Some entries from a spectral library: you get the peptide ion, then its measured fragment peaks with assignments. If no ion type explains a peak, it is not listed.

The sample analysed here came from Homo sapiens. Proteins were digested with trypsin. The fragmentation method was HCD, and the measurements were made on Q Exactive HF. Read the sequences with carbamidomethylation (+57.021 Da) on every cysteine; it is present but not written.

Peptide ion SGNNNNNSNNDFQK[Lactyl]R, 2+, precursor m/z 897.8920
- (375.2350, 100) = y2
- (503.2910, 51) = y3
- (650.3593, 71) = y4
- (765.3898, 69) = y5
- (879.4378, 47) = y6
- (993.4635, 39) = y7
- (1080.5024, 75) = y8
- (1194.5554, 32) = y9
- (1195.5621, 32) = y9 isotope
- (1422.6422, 31) = y11
Posterior probability: 0.90

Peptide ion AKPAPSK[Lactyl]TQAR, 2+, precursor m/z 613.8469
- (200.1396, 10) = b2
- (226.1562, 1) = int. KP
- (246.1549, 2) = y2
- (280.1656, 2) = b3-NH3
- (297.1917, 2) = b3
- (351.2020, 5) = b4-NH3
- (368.2306, 2) = b4
- (374.2132, 2) = y3
- (381.7081, 2) = y6(2+)
- (421.2305, 3) = y7-H2O(2+)
- (430.2358, 100) = y7(2+)
- (465.7564, 10) = y8(2+)
- (475.2620, 6) = y4
- (505.2781, 2) = y9-H2O(2+)
- (514.2816, 36) = y9(2+)
- (578.3286, 6) = y10(2+)
- (675.3814, 3) = y5
- (762.4110, 13) = y6
- (859.4642, 70) = y7
- (930.5024, 14) = y8
- (1027.5549, 64) = y9
Posterior probability: 0.90